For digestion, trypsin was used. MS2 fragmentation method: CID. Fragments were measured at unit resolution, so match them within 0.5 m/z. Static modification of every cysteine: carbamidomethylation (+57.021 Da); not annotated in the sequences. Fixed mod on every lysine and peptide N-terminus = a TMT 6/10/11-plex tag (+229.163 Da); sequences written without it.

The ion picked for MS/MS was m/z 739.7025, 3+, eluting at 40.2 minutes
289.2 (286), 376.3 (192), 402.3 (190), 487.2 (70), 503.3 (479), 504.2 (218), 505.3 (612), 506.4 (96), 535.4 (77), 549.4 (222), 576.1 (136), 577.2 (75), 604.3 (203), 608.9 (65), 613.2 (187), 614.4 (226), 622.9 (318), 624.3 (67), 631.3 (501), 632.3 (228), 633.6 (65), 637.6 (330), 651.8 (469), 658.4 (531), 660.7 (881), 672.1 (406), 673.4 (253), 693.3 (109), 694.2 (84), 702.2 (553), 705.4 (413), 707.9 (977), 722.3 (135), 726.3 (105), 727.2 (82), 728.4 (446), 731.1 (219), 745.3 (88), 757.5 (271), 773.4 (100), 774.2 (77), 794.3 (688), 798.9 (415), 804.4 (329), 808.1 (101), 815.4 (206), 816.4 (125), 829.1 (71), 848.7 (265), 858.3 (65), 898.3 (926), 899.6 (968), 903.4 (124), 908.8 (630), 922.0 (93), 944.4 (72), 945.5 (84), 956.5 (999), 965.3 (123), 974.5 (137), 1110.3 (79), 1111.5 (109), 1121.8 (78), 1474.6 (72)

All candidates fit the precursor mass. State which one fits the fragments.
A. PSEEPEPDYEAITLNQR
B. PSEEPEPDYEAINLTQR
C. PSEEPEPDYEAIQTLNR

The answer is C, PSEEPEPDYEAIQTLNR.

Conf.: 99%
Peak assignments: 289.2 (y2 +NR); 402.3 (y3 +L); 503.3 (y4 +T); 631.3 (y5 +Q); 815.4 (y7 +AI); 944.4 (y8 +E); 660.7 (y11^2+ +PDY); 773.4 (y13^2+ +PE); 672.1 (b4); 898.3 (b6 +PE); 1110.3 (b8 +PD); 637.6 (b9^2+ +Y); 702.2 (b10^2+ +E); 794.3 (b12^2+ +AI); 858.3 (b13^2+ +Q); 908.8 (b14^2+ +T); 965.3 (b15^2+ +L); 613.2 (y5-H2O); 614.4 (y5-NH3); 726.3 (y6-H2O); 829.1 (y14-H2O^2+); 728.4 (b11-H2O^2+); 899.6 (b14-H2O^2+); 504.2 (y4 iso1); 632.3 (y5 iso1); 816.4 (y7 iso1)